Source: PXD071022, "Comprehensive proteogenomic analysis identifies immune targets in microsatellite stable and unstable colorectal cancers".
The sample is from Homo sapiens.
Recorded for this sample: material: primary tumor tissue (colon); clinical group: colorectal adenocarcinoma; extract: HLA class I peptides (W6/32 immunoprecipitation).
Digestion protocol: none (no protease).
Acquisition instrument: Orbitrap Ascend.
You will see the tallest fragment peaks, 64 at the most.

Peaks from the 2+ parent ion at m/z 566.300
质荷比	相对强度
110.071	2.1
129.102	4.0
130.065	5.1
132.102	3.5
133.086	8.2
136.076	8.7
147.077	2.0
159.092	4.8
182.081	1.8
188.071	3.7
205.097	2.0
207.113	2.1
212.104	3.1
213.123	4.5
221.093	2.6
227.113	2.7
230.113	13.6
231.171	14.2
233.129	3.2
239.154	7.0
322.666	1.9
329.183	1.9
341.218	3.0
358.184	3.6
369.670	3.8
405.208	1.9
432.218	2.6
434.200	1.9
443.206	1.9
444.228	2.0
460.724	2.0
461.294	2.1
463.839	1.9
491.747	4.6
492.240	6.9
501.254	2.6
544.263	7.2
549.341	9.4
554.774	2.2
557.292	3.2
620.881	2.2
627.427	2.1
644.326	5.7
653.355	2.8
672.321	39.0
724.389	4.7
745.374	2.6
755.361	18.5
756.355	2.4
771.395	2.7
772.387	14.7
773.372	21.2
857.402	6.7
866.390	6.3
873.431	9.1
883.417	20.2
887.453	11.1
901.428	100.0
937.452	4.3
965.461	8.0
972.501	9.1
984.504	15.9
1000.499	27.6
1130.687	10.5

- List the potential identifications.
  SRNWQTQVL, probability 0.99

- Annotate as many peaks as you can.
  132.102 y1 | 159.092 imm W | 212.104 int QT-H2O | 227.113 b2-NH3 | 230.113 int QT | 231.171 y2 | 329.183 int TQV | 341.218 y3-H2O | 358.184 b3 | 491.747 b8-H2O²⁺ | 492.240 b8-NH3²⁺ | 544.263 b4 | 557.292 prec-H2O²⁺ | 644.326 a5 | 672.321 b5 | 745.374 a6 | 755.361 b6-H2O | 773.372 b6 | 873.431 a7 | 883.417 b7-H2O | 901.428 b7 | 972.501 a8 | 1000.499 b8

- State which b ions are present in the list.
  b3, b4, b5, b6, b7 and b8.

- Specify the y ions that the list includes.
  y1 and y2.

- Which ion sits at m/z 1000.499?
  The peak at m/z 1000.499 is the ion b8, which here means the first 8 residues (SRNWQTQV), charge 1+.